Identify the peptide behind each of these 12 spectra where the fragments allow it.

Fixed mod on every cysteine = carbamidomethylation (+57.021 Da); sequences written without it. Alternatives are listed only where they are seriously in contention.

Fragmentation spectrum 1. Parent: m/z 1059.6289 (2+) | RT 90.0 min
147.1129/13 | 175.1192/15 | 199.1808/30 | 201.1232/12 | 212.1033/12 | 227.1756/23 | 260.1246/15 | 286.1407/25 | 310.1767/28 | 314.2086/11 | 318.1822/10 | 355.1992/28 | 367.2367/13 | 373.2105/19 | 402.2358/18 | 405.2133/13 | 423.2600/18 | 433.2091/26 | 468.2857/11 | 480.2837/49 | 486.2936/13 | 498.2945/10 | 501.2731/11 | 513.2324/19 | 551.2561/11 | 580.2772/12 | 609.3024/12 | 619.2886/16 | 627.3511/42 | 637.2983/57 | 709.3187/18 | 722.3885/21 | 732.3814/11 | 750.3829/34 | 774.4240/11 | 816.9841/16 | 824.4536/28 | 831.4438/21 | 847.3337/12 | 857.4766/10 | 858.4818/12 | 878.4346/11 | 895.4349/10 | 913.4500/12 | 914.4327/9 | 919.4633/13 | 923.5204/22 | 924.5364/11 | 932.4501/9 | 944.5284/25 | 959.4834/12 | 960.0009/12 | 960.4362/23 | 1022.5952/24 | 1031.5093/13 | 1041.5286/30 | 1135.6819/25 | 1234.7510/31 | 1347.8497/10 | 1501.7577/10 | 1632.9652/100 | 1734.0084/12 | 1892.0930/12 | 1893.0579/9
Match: IISATPSTIVIVVGYESLKK
Reliability: confident
Protein's organism: Homo sapiens
Order taken from the database: P6-T8, G14-K19
Ions assigned:
y15	1632.9652
y11	1234.7510
a2	199.1808
y7	824.4536
int. TPS	286.1407
y10	1135.6819
y9	1022.5952
b2	227.1756
y8	923.5204
int. ISAT	373.2105
y15^2+	816.9841
int. SAT	260.1246
b5	486.2936
y1	147.1129
b4-18	367.2367
y16	1734.0084
y18	1892.0930
b5-18	468.2857
b3	314.2086
y12	1347.8497
int. PSTIV	498.2945

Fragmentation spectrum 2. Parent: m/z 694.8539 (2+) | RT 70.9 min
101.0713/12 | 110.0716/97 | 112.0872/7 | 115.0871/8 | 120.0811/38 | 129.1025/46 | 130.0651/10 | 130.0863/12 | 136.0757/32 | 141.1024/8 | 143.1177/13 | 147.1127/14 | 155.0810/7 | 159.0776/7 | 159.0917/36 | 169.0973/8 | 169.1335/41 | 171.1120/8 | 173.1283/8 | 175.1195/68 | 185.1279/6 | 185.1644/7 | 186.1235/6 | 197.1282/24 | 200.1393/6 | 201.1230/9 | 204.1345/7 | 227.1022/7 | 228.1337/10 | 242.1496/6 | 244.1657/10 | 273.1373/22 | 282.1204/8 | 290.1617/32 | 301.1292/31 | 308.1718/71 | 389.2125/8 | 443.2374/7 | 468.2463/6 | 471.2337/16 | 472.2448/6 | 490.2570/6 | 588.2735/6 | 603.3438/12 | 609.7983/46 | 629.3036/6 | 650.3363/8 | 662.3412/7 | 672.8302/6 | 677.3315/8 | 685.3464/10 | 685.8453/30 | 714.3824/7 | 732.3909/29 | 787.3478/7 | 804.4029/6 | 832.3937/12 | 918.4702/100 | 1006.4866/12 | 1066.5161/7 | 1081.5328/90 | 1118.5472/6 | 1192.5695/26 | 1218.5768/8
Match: GIHYWELTVDR
Reliability: confident
Protein's organism: Homo sapiens
Order taken from the database: G1-I2, V9-D10
Ions assigned:
y7	918.4702
imm. H	110.0716
y8	1081.5328
b3	308.1718
y1	175.1195
y9^2+	609.7983
imm. W	159.0917
imm. Y	136.0757
b3-18	290.1617
int. HY	301.1292
precursor-18^2+	685.8453
y6	732.3909
b4	471.2337
a2	143.1177
y5	603.3438
int. TV	201.1230
int. TV-28	173.1283
y9	1218.5768
y3	389.2125
b2	171.1120
y6-18	714.3824
a4	443.2374
imm. R-17	112.0872
y4	490.2570
y4-18	472.2448

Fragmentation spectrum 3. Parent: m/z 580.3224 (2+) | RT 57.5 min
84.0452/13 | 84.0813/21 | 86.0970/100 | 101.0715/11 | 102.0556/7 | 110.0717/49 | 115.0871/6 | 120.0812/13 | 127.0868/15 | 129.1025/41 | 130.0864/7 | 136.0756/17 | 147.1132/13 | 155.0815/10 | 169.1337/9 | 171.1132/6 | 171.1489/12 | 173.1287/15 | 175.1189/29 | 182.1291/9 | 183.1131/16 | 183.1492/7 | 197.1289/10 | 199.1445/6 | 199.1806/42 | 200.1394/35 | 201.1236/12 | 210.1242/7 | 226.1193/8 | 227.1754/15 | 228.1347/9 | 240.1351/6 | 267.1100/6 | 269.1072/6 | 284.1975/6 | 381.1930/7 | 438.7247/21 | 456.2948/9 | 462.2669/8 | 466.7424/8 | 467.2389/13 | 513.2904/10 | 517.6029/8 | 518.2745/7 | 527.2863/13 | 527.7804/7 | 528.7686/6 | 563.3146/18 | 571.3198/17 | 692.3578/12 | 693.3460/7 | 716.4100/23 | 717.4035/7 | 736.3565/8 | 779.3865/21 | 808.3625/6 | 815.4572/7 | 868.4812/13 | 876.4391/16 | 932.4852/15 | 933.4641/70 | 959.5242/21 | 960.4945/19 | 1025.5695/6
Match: VTGSVSININR
Reliability: leaning
Ions assigned:
imm. L/I	86.0970
y1	175.1189
y6	716.4100
y9	959.5242
precursor-18^2+	571.3198
b2-18	183.1131
a2	173.1287
b2	201.1236
b3-18	240.1351

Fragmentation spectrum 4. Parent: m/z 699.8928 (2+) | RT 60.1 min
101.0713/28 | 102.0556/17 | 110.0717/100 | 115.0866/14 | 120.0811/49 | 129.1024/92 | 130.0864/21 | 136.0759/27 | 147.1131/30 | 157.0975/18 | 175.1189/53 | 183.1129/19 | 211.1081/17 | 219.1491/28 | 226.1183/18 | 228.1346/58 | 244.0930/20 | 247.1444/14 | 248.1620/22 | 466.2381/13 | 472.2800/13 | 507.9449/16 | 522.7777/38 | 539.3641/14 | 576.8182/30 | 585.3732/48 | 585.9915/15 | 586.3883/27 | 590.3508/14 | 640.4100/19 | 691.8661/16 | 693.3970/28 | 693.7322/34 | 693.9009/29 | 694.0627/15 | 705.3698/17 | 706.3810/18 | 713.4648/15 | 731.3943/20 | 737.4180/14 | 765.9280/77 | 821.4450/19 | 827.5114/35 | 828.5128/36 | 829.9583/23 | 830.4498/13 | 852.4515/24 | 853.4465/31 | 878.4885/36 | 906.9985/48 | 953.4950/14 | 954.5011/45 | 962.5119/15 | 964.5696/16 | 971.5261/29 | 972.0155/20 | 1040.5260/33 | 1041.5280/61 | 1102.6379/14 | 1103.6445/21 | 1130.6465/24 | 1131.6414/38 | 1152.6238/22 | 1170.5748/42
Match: FVAASHQVAELVK
Reliability: fairly confident
Protein's organism: Homo sapiens
Order taken from the database: F1-V2, A3-E10, L11-V12
Ions assigned:
imm. H	110.0717
y1-18	129.1024
imm. F	120.0811
b10	1040.5260
y1	147.1131
y11^2+	576.8182
imm. Q	101.0713
a2	219.1491
y11	1152.6238
y1-17	130.0864
y6-18	640.4100
imm. E	102.0556
b2	247.1444

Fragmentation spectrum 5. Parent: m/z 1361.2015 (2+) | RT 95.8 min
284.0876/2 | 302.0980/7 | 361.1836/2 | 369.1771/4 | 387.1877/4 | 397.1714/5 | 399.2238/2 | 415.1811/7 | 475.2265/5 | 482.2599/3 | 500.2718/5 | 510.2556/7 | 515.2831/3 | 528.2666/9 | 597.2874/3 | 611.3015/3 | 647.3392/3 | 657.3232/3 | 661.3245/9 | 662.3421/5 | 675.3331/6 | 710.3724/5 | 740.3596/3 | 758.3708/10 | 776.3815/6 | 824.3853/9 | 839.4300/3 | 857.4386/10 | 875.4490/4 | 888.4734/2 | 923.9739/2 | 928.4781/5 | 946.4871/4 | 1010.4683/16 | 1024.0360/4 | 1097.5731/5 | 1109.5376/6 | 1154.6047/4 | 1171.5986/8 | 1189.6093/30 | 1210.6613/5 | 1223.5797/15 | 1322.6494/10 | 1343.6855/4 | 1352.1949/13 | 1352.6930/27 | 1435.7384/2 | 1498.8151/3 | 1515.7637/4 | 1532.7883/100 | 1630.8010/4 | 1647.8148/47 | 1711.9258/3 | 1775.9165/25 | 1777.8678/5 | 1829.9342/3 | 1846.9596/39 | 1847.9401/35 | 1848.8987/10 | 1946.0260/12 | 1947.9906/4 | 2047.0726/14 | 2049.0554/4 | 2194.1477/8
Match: EGDLLFTVAKDPIVNVWYSVNGER
Reliability: confident
Protein's organism: Homo sapiens
Order taken from the database: E1-D3, S19-V20, G22-R24
Ions assigned:
y13	1532.7883
y14	1647.8148
y16	1846.9596
b11	1189.6093
precursor-17^2+	1352.6930
y15	1775.9165
y8	1010.4683
y10	1223.5797
y18	2047.0726
precursor-18^2+	1352.1949
y17	1946.0260
b8-18	857.4386
y11	1322.6494
b7-18	758.3708
b5	528.2666
y7	824.3853
y6	661.3245
b11-18	1171.5986
y19	2194.1477
b4	415.1811
b5-18	510.2556
b3	302.0980
b6	675.3331
b7	776.3815
y9	1109.5376
b4-18	397.1714
b9-18	928.4781
a5	500.2718
y4	475.2265
y21^2+	1210.6613
y19^2+	1097.5731
b8	875.4490
a4	387.1877
y13-17	1515.7637
y18^2+	1024.0360
b9	946.4871
y14-17	1630.8010
b6-18	657.3232
b16	1711.9258
a6	647.3392
b14	1498.8151
y16-17	1829.9342
y3	361.1836
y12	1435.7384
y16^2+	923.9739
int. GDLL	399.2238
b3-18	284.0876

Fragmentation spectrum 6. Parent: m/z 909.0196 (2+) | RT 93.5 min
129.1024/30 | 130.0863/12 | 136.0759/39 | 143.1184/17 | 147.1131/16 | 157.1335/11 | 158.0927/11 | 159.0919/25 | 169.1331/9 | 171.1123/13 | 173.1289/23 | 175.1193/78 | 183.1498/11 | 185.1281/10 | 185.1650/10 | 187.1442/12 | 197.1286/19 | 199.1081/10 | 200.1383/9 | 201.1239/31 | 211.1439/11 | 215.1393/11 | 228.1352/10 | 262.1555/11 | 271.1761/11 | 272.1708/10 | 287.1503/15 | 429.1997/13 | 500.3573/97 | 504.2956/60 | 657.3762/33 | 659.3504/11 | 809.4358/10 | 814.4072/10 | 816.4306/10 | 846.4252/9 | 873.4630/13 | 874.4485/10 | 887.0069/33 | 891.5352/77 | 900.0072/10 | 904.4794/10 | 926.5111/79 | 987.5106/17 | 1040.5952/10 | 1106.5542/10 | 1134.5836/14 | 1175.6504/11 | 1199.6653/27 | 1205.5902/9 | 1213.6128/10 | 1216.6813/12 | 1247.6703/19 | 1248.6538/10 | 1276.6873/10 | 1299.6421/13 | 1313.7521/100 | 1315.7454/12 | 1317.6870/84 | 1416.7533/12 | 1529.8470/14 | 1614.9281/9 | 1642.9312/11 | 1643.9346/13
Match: TVFRPPLDIYDVLIR
Reliability: confident
Protein's organism: Homo sapiens
Order taken from the database: T1-V2, F3-R4, P6-D8, I9-D11
Ions assigned:
y11	1313.7521
y4	500.3573
b11	1317.6870
b8	926.5111
y1	175.1193
y7	891.5352
b4	504.2956
imm. Y	136.0759
y11^2+	657.3762
b2	201.1239
y10-17	1199.6653
a2	173.1289
b13	1529.8470
b14 isotope	1643.9346
y10	1216.6813
b12	1416.7533
b14	1642.9312
y2-17	271.1761
y1-17	158.0927
int. PL	211.1439
int. PL-28	183.1498
b11^2+	659.3504
precursor-18^2+	900.0072
a14	1614.9281

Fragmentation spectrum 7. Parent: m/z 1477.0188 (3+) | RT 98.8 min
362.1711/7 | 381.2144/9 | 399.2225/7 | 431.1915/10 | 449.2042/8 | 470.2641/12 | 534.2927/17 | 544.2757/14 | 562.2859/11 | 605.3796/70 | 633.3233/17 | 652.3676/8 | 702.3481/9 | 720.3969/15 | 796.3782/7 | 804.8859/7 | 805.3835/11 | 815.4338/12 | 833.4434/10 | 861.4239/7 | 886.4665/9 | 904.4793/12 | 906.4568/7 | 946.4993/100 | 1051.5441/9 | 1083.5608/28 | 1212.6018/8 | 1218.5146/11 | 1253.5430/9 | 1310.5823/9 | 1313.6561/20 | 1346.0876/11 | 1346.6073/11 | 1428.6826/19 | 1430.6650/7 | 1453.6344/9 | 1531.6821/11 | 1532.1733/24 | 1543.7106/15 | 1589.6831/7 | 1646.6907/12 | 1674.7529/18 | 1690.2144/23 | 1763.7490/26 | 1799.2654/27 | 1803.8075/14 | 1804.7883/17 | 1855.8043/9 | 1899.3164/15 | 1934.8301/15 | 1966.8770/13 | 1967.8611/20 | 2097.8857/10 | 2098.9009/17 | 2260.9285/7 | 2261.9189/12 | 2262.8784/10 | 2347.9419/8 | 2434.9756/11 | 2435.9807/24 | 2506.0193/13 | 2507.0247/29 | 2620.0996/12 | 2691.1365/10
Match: YPTSIASLAFSNDGTTLAIASSYMYEMDDTEHPEDGIFIR
Reliability: confident
Protein's organism: Homo sapiens
Order taken from the database: Y1-T3, S7-L8, S11-D13, G14-I19, P33-E34, G36-R40
Ions assigned:
y8	946.4993
y5	605.3796
y21 isotope	2507.0247
y9	1083.5608
y20 isotope	2435.9807
y27^2+ isotope	1532.1733
y11	1313.6561
y12	1428.6826
y14	1674.7529
y17 isotope	2098.9009
b6	633.3233
a5	534.2927
y13	1543.7106
y6	720.3969
y15	1803.8075
b5-18	544.2757
y16	1966.8770
y21	2506.0193
int. PTSIA	470.2641
b8-18	815.4338
y18 isotope	2261.9189
b9	904.4793
y20	2434.9756
b5	562.2859
y27^2+	1531.6821
b4-18	431.1915
y17	2097.8857
b8	833.4434
b10	1051.5441
y21^2+	1253.5430
b7-18	702.3481
b9-18	886.4665
b4	449.2042
y19	2347.9419
y10	1212.6018
y18	2260.9285
b3	362.1711
int. PTSI	399.2225

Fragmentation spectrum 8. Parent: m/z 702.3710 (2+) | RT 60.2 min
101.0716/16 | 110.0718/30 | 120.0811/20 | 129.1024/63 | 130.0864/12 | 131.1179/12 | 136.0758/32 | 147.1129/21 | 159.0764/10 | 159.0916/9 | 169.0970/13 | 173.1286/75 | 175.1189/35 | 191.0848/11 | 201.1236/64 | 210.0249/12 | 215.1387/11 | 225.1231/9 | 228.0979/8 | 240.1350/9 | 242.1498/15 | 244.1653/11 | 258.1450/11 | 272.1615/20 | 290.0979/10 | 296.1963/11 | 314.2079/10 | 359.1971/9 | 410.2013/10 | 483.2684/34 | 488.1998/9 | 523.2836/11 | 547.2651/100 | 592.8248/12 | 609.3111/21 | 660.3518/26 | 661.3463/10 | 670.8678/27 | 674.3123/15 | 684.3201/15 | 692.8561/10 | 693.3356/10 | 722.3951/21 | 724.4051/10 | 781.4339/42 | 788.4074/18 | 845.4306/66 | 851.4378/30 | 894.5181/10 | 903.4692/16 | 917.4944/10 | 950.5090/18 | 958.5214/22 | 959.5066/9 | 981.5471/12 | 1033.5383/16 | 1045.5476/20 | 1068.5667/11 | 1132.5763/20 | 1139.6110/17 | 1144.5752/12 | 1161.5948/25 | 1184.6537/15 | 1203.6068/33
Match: TVASSLGQIPM[Oxidation]QR
Reliability: confident
Protein's organism: Homo sapiens
Order taken from the database: T1-V2, P10-Q12
Ions assigned:
y4	547.2651
a2	173.1286
y7	845.4306
b2	201.1236
y7-64	781.4339
y1	175.1189
y4-64	483.2684
y11	1203.6068
y5	660.3518
y8	958.5214
y10	1132.5763
b3	272.1615
y9	1045.5476
y6	788.4074
y11-64	1139.6110
imm. Q	101.0716
y9-64	981.5471
int. VAS	258.1450
y9^2+	523.2836
a3	244.1653
y8-64	894.5181
b4	359.1971
int. VAS-18	240.1350

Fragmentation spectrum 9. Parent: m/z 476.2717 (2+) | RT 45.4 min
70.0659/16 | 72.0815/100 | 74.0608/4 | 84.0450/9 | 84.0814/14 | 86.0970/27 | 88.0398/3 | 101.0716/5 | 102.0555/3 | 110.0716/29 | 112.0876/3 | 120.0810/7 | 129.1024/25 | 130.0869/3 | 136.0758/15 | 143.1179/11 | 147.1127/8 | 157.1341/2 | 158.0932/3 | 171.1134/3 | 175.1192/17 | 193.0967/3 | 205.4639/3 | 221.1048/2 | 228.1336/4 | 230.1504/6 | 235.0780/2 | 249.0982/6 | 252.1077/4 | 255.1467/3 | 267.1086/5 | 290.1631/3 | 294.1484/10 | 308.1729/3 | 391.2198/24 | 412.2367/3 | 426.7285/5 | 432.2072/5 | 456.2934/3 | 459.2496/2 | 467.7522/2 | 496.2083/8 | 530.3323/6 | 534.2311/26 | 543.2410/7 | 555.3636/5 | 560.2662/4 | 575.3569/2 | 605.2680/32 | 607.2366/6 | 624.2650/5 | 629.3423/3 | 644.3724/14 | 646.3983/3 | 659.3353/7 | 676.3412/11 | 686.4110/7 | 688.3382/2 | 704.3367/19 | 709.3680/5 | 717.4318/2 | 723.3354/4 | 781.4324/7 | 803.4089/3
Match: AVHNLLER
Reliability: fairly confident
Protein's organism: Homo sapiens
Order taken from the database: A1-V2, L5-E7
Ions assigned:
imm. V	72.0815
imm. H	110.0716
imm. L/I	86.0970
y6^2+	391.2198
y1	175.1192
y5	644.3724
a2	143.1179
imm. E-18	84.0450
y6	781.4324
y4	530.3323
int. NL	228.1336
int. HN	252.1077
imm. E	102.0555
b3	308.1729
imm. R-17	112.0876
b3-18	290.1631
y1-17	158.0932
b2	171.1134

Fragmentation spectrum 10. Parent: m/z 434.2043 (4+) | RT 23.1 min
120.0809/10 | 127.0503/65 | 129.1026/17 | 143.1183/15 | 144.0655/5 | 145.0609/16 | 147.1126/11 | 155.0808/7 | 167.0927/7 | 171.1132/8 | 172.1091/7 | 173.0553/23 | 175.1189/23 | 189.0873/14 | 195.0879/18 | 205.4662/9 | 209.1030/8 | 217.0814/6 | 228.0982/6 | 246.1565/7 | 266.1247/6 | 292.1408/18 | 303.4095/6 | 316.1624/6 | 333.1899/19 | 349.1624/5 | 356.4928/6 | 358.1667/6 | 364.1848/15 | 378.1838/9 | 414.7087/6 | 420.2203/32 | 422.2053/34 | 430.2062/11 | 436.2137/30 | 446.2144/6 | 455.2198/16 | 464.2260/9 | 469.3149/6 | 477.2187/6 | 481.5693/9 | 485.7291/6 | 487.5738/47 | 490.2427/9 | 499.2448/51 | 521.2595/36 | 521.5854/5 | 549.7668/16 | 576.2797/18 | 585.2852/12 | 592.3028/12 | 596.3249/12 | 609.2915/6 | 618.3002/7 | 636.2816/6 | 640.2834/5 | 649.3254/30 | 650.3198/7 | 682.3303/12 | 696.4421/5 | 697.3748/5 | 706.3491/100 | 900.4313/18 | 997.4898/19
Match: GDTPGHATPGHGGATSSAR
Reliability: confident
Protein's organism: Homo sapiens
Order taken from the database: G1-D2
Ions assigned:
y8	706.3491
y11^2+	499.2448
y16^3+	487.5738
y5	521.2595
y9^2+	422.2053
y4	420.2203
y14^3+	436.2137
y7	649.3254
y1	175.1189
b2	173.0553
y11	997.4898
y3	333.1899
y13-18^2+	576.2797
int. GH	195.0879
int. PGH	292.1408
y10	900.4313
y12^2+	549.7668
y15^3+	455.2198
a2	145.0609
int. TS	189.0873
y15^2+	682.3303
y6	592.3028
y13^2+	585.2852
int. PGHAT	464.2260
y11-18^2+	490.2427
int. HA	209.1030
int. GH-28	167.0927
int. PG	155.0808
y2	246.1565
int. GHA	266.1247
y3-17	316.1624
b7	636.2816
int. DT	217.0814
int. PGHGGA	477.2187
int. PGHG	349.1624

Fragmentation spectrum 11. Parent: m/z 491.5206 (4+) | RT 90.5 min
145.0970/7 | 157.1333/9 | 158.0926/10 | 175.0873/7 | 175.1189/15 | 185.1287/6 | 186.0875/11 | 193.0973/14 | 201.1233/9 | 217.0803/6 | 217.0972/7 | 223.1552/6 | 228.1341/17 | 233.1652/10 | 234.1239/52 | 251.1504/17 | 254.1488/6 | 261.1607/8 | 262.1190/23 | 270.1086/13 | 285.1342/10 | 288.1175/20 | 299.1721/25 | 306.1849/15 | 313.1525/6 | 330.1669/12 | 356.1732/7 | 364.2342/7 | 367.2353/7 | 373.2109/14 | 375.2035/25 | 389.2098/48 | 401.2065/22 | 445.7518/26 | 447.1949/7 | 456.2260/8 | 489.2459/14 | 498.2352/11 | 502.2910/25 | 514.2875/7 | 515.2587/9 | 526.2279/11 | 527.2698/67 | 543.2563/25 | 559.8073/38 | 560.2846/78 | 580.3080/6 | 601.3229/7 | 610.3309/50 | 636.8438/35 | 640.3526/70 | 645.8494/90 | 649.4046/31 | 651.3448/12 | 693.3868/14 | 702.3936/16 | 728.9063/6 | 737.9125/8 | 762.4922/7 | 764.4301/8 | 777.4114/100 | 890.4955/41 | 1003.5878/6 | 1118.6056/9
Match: NFLNAIATDIIHLHSQR
Reliability: confident
Protein's organism: Homo sapiens
Order taken from the database: N1-F2, H14-Q16
Ions assigned:
y6	777.4114
y11^2+	645.8494
b5	560.2846
y5	640.3526
y4	527.2698
a2	234.1239
y10^2+	610.3309
y6^2+	389.2098
y7	890.4955
y9^2+	559.8073
y11-18^2+	636.8438
y7^2+	445.7518
y8^2+	502.2910
int. LNA	299.1721
b3	375.2035
b5-17	543.2563
b2	262.1190
int. IATD	401.2065
int. ATD	288.1175
int. LN	228.1341
int. IH	251.1504
y12^2+	702.3936
y1	175.1189
b4	489.2459
y12-18^2+	693.3868
int. ATD-18	270.1086
int. TDI	330.1669
int. NA	186.0875
y1-17	158.0926
int. FL-28	233.1652
int. AI-28	157.1333
y9	1118.6056
y13^2+	737.9125
int. FL	261.1607
y10-18^2+	601.3229
int. IIH	364.2342
int. TD	217.0803
int. AI	185.1287
int. IH-28	223.1552
y8	1003.5878
y13-18^2+	728.9063

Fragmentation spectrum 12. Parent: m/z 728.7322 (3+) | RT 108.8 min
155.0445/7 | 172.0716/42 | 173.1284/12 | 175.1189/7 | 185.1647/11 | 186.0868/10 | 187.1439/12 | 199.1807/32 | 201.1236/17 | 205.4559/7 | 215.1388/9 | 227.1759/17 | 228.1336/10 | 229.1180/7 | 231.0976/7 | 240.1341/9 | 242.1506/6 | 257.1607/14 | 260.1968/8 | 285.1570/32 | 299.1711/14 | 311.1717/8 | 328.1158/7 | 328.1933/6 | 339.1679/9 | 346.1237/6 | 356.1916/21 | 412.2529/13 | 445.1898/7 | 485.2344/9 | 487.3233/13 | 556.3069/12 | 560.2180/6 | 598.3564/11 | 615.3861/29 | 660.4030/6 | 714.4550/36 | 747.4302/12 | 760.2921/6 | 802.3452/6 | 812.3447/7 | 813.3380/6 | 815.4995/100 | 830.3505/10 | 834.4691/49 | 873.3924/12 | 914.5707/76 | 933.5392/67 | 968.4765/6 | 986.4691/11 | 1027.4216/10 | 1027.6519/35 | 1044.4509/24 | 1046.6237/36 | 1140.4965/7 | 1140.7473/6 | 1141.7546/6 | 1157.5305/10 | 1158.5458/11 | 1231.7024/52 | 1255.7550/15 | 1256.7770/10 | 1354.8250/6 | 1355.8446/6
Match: GNIAEDTEVDILVTVQNLLK
Reliability: confident
Protein's organism: Homo sapiens
Order taken from the database: G1-N2, D6-E8, L19-K20
Ions assigned:
y7	815.4995
y8	914.5707
b2	172.0716
y6	714.4550
y9	1027.6519
int. IL-28	199.1807
b3	285.1570
y5	615.3861
b10	1044.4509
b4	356.1916
int. IL	227.1759
int. VT	201.1236
y11	1255.7550
int. NIA	299.1711
a3	257.1607
y4	487.3233
int. VT-28	173.1284
y3^2+	187.1439
y5-17	598.3564
b10-17	1027.4216
b11	1157.5305
int. NI	228.1336
b8	830.3505
b4-17	339.1679
b5	485.2344
y2	260.1968
b2-17	155.0445
int. EV	229.1180
int. TE	231.0976
int. DTEV	445.1898
b8-18	812.3447
int. EDT-18	328.1158
b11-17	1140.4965
b8-17	813.3380
y12	1354.8250
y10 isotope	1141.7546
int. EDT	346.1237
y10	1140.7473

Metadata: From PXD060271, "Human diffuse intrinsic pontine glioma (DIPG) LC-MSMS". This one is from Homo sapiens. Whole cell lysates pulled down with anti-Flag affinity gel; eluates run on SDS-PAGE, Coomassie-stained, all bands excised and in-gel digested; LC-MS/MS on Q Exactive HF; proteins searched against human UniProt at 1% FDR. Recorded for this sample: material: cells; extract: anti-Flag immunoprecipitation. Protein cleavage by trypsin. Tandem mass spectra were obtained on Q Exactive HF by means of HCD fragmentation.